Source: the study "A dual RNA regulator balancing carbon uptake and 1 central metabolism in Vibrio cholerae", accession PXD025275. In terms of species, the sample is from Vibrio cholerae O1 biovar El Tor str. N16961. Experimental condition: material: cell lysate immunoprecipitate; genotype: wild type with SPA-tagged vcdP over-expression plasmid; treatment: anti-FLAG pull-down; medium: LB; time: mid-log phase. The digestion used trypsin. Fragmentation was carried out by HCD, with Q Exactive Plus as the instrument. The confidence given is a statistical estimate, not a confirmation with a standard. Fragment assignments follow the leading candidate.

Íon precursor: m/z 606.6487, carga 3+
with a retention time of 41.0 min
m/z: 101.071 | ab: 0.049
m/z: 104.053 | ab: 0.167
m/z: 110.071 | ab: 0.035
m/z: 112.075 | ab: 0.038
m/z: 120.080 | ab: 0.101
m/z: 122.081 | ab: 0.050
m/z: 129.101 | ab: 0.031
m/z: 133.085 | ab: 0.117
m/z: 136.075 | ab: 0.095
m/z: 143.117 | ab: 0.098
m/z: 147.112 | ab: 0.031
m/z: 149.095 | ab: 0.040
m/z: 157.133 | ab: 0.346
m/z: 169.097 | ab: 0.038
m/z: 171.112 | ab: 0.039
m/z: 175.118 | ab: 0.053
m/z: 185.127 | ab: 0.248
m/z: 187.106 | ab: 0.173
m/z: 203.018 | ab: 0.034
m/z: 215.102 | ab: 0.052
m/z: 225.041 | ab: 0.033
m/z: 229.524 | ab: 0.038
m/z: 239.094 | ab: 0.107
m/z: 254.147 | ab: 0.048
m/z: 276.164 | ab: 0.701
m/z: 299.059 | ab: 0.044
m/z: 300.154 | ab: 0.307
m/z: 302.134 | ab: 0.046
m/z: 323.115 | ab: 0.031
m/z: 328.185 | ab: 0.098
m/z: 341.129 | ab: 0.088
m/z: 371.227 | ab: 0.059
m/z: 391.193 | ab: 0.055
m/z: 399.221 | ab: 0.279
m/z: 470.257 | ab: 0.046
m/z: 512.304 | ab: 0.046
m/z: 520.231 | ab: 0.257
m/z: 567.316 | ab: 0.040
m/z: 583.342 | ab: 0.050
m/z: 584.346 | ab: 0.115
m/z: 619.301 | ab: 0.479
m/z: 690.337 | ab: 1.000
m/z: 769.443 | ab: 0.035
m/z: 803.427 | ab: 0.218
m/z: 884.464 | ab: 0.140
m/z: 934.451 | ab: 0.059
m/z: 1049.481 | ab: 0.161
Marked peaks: 175.118 [y1], 276.164 [y2], 391.193 [y3], 520.231 [y4], 619.301 [y5], 690.337 [y6], 803.427 [y7], 934.451 [y8], 1049.481 [y9], 185.127 [b2], 300.154 [b3], 399.221 [b4], 512.304 [b5], 583.342 [b6], 769.443 [b8], 884.464 [b9], 157.133 [a2], 371.227 [a4], 143.117 [int AV-28], 169.097 [int SV-18], 171.112 [int AV], 187.106 [int SV], 215.102 [int DV], 302.134 [int SVD], 328.185 [int LDV], 104.053 [immonium M]
Peptide call: ALDVLASVDMIAVEDTR
ID confidence: very high
Calculated monoisotopic mass: 1816.9241 Da
Error: +0.1 ppm
Share of listed intensity explained: 81%
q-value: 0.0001
Species: Vibrio cholerae
Observed mass: 1816.924 Da